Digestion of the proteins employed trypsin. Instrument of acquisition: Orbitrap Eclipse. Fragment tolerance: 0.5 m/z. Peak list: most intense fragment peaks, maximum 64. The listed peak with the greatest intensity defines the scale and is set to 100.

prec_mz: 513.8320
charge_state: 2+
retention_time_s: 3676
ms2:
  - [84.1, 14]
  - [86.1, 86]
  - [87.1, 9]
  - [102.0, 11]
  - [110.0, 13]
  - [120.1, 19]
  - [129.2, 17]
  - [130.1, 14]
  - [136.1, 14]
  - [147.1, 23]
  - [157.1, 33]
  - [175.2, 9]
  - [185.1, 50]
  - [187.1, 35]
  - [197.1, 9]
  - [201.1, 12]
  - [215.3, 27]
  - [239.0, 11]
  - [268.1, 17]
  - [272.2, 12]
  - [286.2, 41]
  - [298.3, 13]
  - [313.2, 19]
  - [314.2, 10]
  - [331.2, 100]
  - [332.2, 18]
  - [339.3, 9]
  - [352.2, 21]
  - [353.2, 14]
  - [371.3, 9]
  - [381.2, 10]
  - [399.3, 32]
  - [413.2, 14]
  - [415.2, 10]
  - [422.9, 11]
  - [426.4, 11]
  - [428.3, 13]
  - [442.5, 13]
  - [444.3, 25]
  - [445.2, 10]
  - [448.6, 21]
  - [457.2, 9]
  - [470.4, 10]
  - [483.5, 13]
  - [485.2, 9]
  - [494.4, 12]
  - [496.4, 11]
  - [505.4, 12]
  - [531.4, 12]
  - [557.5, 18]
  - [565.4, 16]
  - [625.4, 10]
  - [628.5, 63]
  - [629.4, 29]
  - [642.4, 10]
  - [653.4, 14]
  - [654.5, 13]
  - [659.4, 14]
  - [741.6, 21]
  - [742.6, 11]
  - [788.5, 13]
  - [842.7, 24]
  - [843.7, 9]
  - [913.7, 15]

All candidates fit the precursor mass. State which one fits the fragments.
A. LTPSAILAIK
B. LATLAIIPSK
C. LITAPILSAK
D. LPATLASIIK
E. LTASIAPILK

Answer: B
Count the b and y ions that match: 11 for A, 15 for B, 8 for C, 6 for D and 10 for E.

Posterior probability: 0.99
Assigned peaks:
- 331.2: y3
- 628.5: y6
- 185.1: b2
- 286.2: b3
- 157.1: a2
- 399.3: b4
- 629.4: y6 iso1
- 444.3: y4
- 842.7: y8
- 147.1: y1
- 741.6: y7
- 313.2: y3-H2O
- 557.5: y5
- 129.2: y1-H2O
- 268.1: b3-H2O
- 565.4: b6-H2O
- 913.7: y9
- 742.6: y7 iso1
- 445.2: y4 iso1
- 381.2: b4-H2O
- 470.4: b5
- 843.7: y8 iso1
- 371.3: a4 or y7^2+